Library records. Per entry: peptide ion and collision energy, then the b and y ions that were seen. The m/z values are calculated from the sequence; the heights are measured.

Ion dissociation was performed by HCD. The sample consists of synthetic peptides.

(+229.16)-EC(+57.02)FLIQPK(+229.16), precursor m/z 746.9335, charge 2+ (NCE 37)
BEGIN PEAKS
{359.213, 21%} "b1"
{376.276, 16%} "y1"
{473.328, 100%} "y2"
{519.243, 25%} "b2"
{601.387, 15%} "y3"
{666.312, 42%} "b3"
{714.471, 10%} "y4"
{779.396, 64%} "b4"
{827.555, 6%} "y5"
{892.480, 38%} "b5"
{974.624, 3%} "y6"
{1020.539, 31%} "b6"
{1134.654, 4%} "y7"
END PEAKS

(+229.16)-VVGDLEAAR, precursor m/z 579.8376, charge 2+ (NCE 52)
BEGIN PEAKS
{175.119, 100%} "y1"
{246.156, 10%} "y2"
{317.193, 35%} "y3"
{329.239, 51%} "b1"
{428.307, 15%} "b2"
{446.236, 5%} "y4"
{485.328, 10%} "b3"
{559.320, 31%} "y5"
{600.355, 99%} "b4"
{674.347, 2%} "y6"
{713.440, 12%} "b5"
{731.368, 2%} "y7"
{830.437, 3%} "y8"
{842.482, 6%} "b6"
END PEAKS

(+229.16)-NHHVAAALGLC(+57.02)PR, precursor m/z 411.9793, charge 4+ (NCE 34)
BEGIN PEAKS
{136.589, 2%} "y2++"
{175.119, 37%} "y1"
{216.605, 5%} "y3++"
{272.172, 33%} "y2"
{273.147, 2%} "y4++"
{309.669, 56%} "b3++"
{344.213, 4%} "b1"
{359.203, 49%} "b4++"
{394.722, 81%} "b5++"
{429.237, 1%} "y8++"
{430.240, 100%} "b6++"
{432.202, 48%} "y3"
{465.759, 51%} "b7++"
{481.272, 27%} "b2"
{522.301, 6%} "b8++"
{545.286, 13%} "y4"
{550.812, 13%} "b9++"
{602.308, 35%} "y5"
{618.331, 10%} "b3"
{715.392, 2%} "y6"
{717.399, 2%} "b4"
END PEAKS

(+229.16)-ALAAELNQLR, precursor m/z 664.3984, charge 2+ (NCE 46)
BEGIN PEAKS
{175.119, 79%} "y1"
{288.203, 13%} "y2"
{301.207, 93%} "b1"
{414.291, 60%} "b2"
{416.262, 8%} "y3"
{485.328, 88%} "b3"
{530.305, 10%} "y4"
{556.366, 75%} "b4"
{643.389, 23%} "y5"
{685.408, 100%} "b5"
{772.431, 4%} "y6"
{798.492, 15%} "b6"
{843.468, 7%} "y7"
{912.535, 8%} "b7"
{914.505, 12%} "y8"
{1027.589, 6%} "y9"
END PEAKS

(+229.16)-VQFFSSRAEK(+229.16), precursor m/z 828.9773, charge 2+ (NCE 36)
BEGIN PEAKS
{329.239, 86%} "b1"
{376.276, 100%} "y1"
{457.297, 71%} "b2"
{505.318, 14%} "y2"
{604.366, 29%} "b3"
{641.343, 43%} "b9++"
{751.434, 29%} "b4"
{819.489, 29%} "y5"
{838.466, 14%} "b5"
{906.521, 14%} "y6"
{1053.589, 29%} "y7"
{1200.657, 43%} "y8"
{1281.679, 29%} "b9"
{1328.716, 71%} "y9"
END PEAKS

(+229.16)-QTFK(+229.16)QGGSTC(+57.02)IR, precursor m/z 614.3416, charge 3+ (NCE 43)
BEGIN PEAKS
{120.081, 12%} "imm(F)"
{175.119, 100%} "y1"
{288.203, 13%} "y2"
{358.229, 53%} "b1"
{448.234, 6%} "y3"
{459.276, 27%} "b2"
{482.305, 28%} "b4++"
{546.334, 14%} "b5++"
{549.281, 8%} "y4"
{574.845, 12%} "b6++"
{603.356, 20%} "b7++"
{606.345, 15%} "b3"
{618.340, 9%} "y9++"
{636.313, 7%} "y5"
{646.872, 27%} "b8++"
{691.874, 12%} "y10++"
{693.335, 9%} "y6"
{697.396, 14%} "b9++"
{742.398, 19%} "y11++"
{750.356, 30%} "y7"
{777.411, 8%} "b10++"
{878.415, 18%} "y8"
{1235.673, 3%} "y9"
END PEAKS

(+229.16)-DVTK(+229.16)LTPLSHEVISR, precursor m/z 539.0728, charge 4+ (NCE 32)
BEGIN PEAKS
{175.119, 11%} "y1"
{262.151, 7%} "y2"
{345.197, 4%} "b1"
{370.706, 73%} "y6++"
{375.235, 24%} "y3"
{414.222, 27%} "y7++"
{444.266, 3%} "b2"
{451.789, 29%} "b4++"
{470.764, 1%} "y8++"
{474.303, 65%} "y4"
{508.331, 45%} "b5++"
{517.648, 30%} "b10+++"
{519.291, 16%} "y9++"
{558.855, 100%} "b6++"
{560.663, 76%} "b11+++"
{569.814, 2%} "y10++"
{593.685, 13%} "b12+++"
{603.346, 72%} "y5"
{603.698, 2%} "y14+++"
{607.381, 2%} "b7++"
{631.380, 2%} "b13+++"
{660.391, 3%} "b14+++"
{663.924, 44%} "b8++"
{707.440, 66%} "b9++"
{740.405, 15%} "y6"
{775.969, 1%} "b10++"
{827.437, 13%} "y7"
{940.521, 2%} "y8"
{1037.574, 6%} "y9"
END PEAKS

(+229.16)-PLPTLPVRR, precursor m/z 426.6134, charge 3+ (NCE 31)
BEGIN PEAKS
{175.119, 78%} "y1"
{264.174, 84%} "y4++"
{320.716, 14%} "y5++"
{327.223, 2%} "b1"
{331.220, 3%} "y2"
{371.240, 16%} "y6++"
{419.767, 31%} "y7++"
{430.288, 8%} "y3"
{440.307, 100%} "b2"
{476.309, 6%} "y8++"
{537.360, 2%} "b3"
{552.361, 19%} "b8++"
{638.407, 95%} "b4"
{640.425, 11%} "y5"
{741.473, 6%} "y6"
{751.492, 24%} "b5"
{838.526, 14%} "y7"
{947.613, 3%} "b7"
{951.610, 3%} "y8"
END PEAKS

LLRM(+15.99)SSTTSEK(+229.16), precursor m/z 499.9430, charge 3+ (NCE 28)
BEGIN PEAKS
{227.175, 4%} "b2"
{296.679, 17%} "y3++"
{347.203, 13%} "y4++"
{352.692, 3%} "b6++"
{376.276, 72%} "y1"
{403.215, 6%} "b7++"
{453.739, 6%} "b8++"
{505.318, 67%} "y2"
{592.350, 100%} "y3"
{617.344, 7%} "b5"
{636.327, 11%} "y9++"
{692.869, 4%} "y10++"
{693.398, 29%} "y4"
{704.376, 10%} "b6"
{794.446, 5%} "y5"
{805.424, 21%} "b7"
{906.471, 11%} "b8"
END PEAKS

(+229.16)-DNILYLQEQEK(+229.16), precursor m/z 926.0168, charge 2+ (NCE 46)
BEGIN PEAKS
{345.197, 64%} "b1"
{376.276, 16%} "y1"
{459.240, 100%} "b2"
{505.318, 6%} "y2"
{572.324, 49%} "b3"
{633.377, 4%} "y3"
{685.408, 33%} "b4"
{762.419, 2%} "y4"
{848.472, 9%} "b5"
{890.478, 1%} "y5"
{961.556, 2%} "b6"
END PEAKS

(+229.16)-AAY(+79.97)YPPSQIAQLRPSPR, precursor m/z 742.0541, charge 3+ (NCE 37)
BEGIN PEAKS
{175.119, 21%} "y1"
{272.172, 15%} "y2"
{301.207, 33%} "b1"
{306.682, 3%} "y5++"
{359.204, 2%} "y3"
{363.224, 4%} "y6++"
{372.244, 27%} "b2"
{427.254, 4%} "y7++"
{456.257, 45%} "y4"
{462.772, 10%} "y8++"
{519.314, 8%} "y9++"
{583.344, 6%} "y10++"
{612.358, 5%} "y5"
{615.274, 45%} "b3"
{626.860, 3%} "y11++"
{675.386, 18%} "y12++"
{723.912, 91%} "y13++"
{725.442, 8%} "y6"
{778.337, 100%} "b4"
{805.444, 16%} "y14++"
{853.500, 6%} "y7"
{875.390, 7%} "b5"
{884.953, 8%} "b13++"
{924.537, 8%} "y8"
{926.959, 3%} "y15++"
{962.477, 10%} "y16++"
{1025.522, 7%} "b16++"
{1037.621, 3%} "y9"
{1059.475, 2%} "b7"
{1187.534, 2%} "b8"
{1349.765, 4%} "y12"
{1446.818, 3%} "y13"
END PEAKS

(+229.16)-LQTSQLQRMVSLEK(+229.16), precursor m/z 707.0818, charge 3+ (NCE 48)
BEGIN PEAKS
{343.254, 86%} "b1"
{376.276, 100%} "y1"
{471.313, 61%} "b2"
{505.318, 35%} "y2"
{572.361, 31%} "b3"
{592.851, 8%} "b8++"
{618.402, 12%} "y3"
{659.393, 35%} "b4"
{705.434, 28%} "y4"
{707.906, 3%} "b10++"
{787.451, 47%} "b5"
{804.503, 11%} "y5"
{900.535, 13%} "b6"
{935.543, 7%} "y6"
{1028.594, 7%} "b7"
END PEAKS

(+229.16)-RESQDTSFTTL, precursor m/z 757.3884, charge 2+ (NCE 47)
BEGIN PEAKS
{132.102, 10%} "y1"
{233.150, 13%} "y2"
{386.271, 12%} "b1"
{423.219, 100%} "b5++"
{473.743, 13%} "b6++"
{515.314, 3%} "b2"
{517.259, 7%} "b7++"
{590.793, 2%} "b8++"
{602.346, 11%} "b3"
{730.405, 6%} "b4"
{845.431, 28%} "b5"
{946.479, 4%} "b6"
{1033.511, 4%} "b7"
END PEAKS

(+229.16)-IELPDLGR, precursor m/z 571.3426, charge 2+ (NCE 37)
BEGIN PEAKS
{175.119, 21%} "y1"
{232.140, 3%} "y2"
{343.254, 15%} "b1"
{345.224, 100%} "y3"
{400.219, 1%} "y7++"
{460.251, 1%} "y4"
{472.297, 34%} "b2"
{557.304, 9%} "y5"
{585.381, 31%} "b3"
{670.388, 14%} "y6"
{682.434, 1%} "b4"
{797.461, 71%} "b5"
{799.431, 14%} "y7"
{910.545, 5%} "b6"
{967.566, 7%} "b7"
END PEAKS